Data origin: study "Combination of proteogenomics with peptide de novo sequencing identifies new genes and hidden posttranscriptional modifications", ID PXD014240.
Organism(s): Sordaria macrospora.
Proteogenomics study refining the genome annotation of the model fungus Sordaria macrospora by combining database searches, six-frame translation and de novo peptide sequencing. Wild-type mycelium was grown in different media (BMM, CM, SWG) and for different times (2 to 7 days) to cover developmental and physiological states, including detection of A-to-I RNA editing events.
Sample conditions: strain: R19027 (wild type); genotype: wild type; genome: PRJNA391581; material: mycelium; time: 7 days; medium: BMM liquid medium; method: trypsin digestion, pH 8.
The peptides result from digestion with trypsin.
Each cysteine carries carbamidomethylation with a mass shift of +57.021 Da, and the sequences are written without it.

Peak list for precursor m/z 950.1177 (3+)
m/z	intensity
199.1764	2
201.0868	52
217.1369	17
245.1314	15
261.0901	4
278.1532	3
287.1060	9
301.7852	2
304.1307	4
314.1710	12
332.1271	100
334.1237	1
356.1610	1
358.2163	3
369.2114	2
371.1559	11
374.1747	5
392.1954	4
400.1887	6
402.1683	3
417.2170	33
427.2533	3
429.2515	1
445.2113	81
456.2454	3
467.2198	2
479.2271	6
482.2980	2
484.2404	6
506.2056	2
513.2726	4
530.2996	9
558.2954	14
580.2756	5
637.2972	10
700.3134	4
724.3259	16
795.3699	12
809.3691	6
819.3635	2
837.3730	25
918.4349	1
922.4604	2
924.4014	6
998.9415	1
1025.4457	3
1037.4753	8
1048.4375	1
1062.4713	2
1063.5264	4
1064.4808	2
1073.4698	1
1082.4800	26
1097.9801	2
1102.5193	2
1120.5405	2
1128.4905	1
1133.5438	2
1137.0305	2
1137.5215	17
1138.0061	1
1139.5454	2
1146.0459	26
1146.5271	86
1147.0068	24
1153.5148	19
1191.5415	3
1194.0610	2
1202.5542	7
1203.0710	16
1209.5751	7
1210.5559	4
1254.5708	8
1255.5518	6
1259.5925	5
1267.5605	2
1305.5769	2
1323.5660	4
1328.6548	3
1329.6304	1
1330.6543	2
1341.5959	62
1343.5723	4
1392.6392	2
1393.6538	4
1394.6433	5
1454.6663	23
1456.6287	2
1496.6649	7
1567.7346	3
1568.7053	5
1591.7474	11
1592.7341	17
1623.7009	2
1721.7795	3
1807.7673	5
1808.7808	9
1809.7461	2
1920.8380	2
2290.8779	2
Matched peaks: 201.09 b2 | 217.14 internal MI-CO | 245.13 internal MI | 261.09 internal EM | 278.15 y2 | 304.13 a3 | 332.13 b3 | 356.16 internal EMI-H2O | 358.22 internal MII | 369.21 internal IPAS | 371.16 internal PASD | 374.17 internal EMI | 392.20 y3 | 417.22 a4 | 445.21 b4 | 479.23 y4 | 484.24 internal PASDI | 530.30 a5 | 558.30 b5 | 580.28 y5 | 637.30 y6 | 724.33 y7 | 795.37 y8 | 924.40 y9 | 1025.45 y10 | 1064.48 y11-H2O | 1082.48 y11 | 1137.03 y23-H2O²⁺ | 1137.52 y23-NH3²⁺ | 1153.51 y12 | 1194.06 y24-NH3²⁺ | 1202.55 y24²⁺ | 1254.57 y13 | 1341.60 y14 | 1394.64 b13 | 1454.67 y15 | 1591.75 y16
Sequences that fit:
- AEMIIPASDISEHISTAGTEASGTSNMK - confident, 99%
Modified residues: none
Calculated monoisotopic mass: 2847.3266 Da
Precursor mass error: +1.6 ppm
Matched intensity: 61%
Backbone bonds with an ion: 19 of 27
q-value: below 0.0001
Organism: Sordaria macrospora
Observed mass: 2847.331 Da
Residues the ladder does not order: A1-E2, P6-E12, M27-K28